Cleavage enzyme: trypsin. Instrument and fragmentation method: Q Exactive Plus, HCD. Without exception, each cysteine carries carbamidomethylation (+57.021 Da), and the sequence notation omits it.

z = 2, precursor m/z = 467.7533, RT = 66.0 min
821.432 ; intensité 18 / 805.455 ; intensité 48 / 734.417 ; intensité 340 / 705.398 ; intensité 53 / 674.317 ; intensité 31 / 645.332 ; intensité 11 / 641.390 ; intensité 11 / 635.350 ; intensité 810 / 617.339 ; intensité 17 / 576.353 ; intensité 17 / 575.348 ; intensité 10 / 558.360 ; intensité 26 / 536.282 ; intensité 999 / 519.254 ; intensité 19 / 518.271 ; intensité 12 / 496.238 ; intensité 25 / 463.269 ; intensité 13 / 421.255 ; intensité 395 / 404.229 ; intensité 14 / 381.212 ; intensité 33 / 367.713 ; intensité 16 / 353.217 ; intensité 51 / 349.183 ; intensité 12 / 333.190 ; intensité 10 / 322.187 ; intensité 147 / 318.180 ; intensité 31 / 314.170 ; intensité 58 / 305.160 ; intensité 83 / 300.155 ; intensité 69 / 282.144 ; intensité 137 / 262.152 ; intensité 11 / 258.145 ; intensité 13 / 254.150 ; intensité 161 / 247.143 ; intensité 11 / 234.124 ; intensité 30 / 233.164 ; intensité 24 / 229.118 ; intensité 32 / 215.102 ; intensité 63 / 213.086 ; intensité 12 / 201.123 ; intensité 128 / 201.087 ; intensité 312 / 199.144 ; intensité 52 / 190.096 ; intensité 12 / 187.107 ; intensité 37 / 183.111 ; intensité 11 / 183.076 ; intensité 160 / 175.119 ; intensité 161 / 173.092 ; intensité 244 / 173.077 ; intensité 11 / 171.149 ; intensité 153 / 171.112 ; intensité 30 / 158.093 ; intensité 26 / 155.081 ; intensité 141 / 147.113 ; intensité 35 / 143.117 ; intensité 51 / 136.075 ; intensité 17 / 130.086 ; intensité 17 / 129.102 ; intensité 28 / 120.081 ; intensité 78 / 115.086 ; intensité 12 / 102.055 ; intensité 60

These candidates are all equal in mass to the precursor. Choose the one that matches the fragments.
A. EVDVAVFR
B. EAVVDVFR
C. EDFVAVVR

B: EAVVDVFR. b and y ions that find a matching peak: 5 for A, 11 for B and 2 for C.

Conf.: very high, 99%
Assigned peaks:
a1: 102.055
imm(F): 120.081
AV-CO internal: 143.117
y1-NH3: 158.093
AV internal: 171.112
VV-CO internal: 171.149
a2: 173.092
y1: 175.119
b2-H2O: 183.076
VD-CO internal: 187.107
VV internal: 199.144
b2: 201.087
VD internal: 215.102
VF internal: 247.143
b3-H2O: 282.144
b3: 300.155
y2-NH3: 305.160
VVD internal: 314.170
y5++: 318.180
y2: 322.187
y6++: 367.713
b4-H2O: 381.212
y3-NH3: 404.229
y3: 421.255
b5-H2O: 496.238
y4-H2O: 518.271
y4-NH3: 519.254
y4: 536.282
y5-H2O: 617.339
y5: 635.350
y6: 734.417
y7: 805.455